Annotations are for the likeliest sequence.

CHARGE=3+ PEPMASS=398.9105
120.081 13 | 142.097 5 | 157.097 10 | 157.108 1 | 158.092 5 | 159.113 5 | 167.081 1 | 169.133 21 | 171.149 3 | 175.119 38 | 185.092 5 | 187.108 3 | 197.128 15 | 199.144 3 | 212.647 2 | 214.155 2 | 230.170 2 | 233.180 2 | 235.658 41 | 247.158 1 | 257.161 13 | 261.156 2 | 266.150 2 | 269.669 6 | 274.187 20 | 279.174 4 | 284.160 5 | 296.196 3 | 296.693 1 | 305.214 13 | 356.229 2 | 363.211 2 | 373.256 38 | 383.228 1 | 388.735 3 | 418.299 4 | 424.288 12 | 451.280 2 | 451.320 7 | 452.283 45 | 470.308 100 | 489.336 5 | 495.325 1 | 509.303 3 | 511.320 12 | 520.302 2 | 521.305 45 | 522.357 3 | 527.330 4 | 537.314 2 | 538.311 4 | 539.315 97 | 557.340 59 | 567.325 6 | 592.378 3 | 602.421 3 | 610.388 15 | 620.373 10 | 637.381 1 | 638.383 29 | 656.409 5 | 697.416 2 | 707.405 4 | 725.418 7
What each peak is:
175.12: y1 +R
274.19: y2 +V
373.26: y3 +V
470.31: y4 +P
235.66: y4^2+
557.34: y5 +S
279.17: y5^2+
656.41: y6 +V
452.28: b1 +[TMTpro]-F
539.32: b2 +S
638.38: b3 +V
725.42: b4 +S
157.11: y1-H2O
158.09: y1-NH3
257.16: y2-NH3
356.23: y3-NH3
521.31: b2-H2O
620.37: b3-H2O
707.41: b4-H2O
424.29: a1
511.32: a2
610.39: a3
697.42: a4
157.10: internal-SP-CO
159.11: internal-SV-CO
167.08: internal-SP-H2O
169.13: internal-PV-CO
171.15: internal-VV-CO
185.09: internal-SP
187.11: internal-SV
197.13: internal-PV
199.14: internal-VV
266.15: internal-VSP-H2O
284.16: internal-VSP
296.20: internal-PVV
383.23: internal-VSPV
120.08: immonium F
305.21: cleaved tag
Match: [TMTpro]-FSVSPVVR
Certainty: 99%
Alternatives: n/a
Mods: a TMTpro tag on the N-terminus | Mass error: +0.3 ppm | Matched intensity: 90% | Bonds covered: 7 of 7 | Order not shown by the fragments: none

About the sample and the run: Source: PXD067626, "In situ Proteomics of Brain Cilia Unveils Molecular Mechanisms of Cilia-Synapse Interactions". This sample is of Mus musculus origin. Recorded for this sample: extract: streptavidin-enriched biotinylated proteins; fraction: fraction 10. Peptides were generated by digestion with trypsin. Fragmentation used: HCD.